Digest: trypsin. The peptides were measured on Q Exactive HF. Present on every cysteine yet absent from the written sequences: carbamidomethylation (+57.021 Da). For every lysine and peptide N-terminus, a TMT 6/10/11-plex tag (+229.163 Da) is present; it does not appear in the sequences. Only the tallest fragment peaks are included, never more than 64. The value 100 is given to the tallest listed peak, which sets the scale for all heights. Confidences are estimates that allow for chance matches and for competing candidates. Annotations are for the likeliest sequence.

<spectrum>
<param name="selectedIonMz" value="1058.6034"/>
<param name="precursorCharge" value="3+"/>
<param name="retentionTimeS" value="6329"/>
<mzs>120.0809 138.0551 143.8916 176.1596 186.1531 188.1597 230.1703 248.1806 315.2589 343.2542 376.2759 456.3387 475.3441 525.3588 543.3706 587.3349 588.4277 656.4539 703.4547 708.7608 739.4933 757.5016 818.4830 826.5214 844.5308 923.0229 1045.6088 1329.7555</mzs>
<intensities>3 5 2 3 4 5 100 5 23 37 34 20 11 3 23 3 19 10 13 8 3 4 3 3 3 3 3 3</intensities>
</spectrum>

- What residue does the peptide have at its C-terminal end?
  K, that is, lysine.

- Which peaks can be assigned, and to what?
  230.1703 → cleaved tag
315.2589 → a1
343.2542 → b1
376.2759 → y1
456.3387 → b2
475.3441 → y2
525.3588 → b3-H2O
543.3706 → b3
587.3349 → int DNK
588.4277 → y3
656.4539 → b4
703.4547 → y4
739.4933 → b5-H2O
757.5016 → b5
818.4830 → y5
826.5214 → b6-H2O
844.5308 → b6
923.0229 → b13^2
1045.6088 → y7
1329.7555 → y10

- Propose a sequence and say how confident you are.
  LISLTSALDDNKDGNINIDDLVK
Estimated probability: 0.99
Other contenders: nothing close

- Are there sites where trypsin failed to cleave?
  1 missed: after K12.

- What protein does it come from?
  Mitochondrial proton/calcium exchanger protein (Letm1, Q9Z2I0), residues 667 to 689.

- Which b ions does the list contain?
  b1, b2, b3, b4, b5, b6 and b13.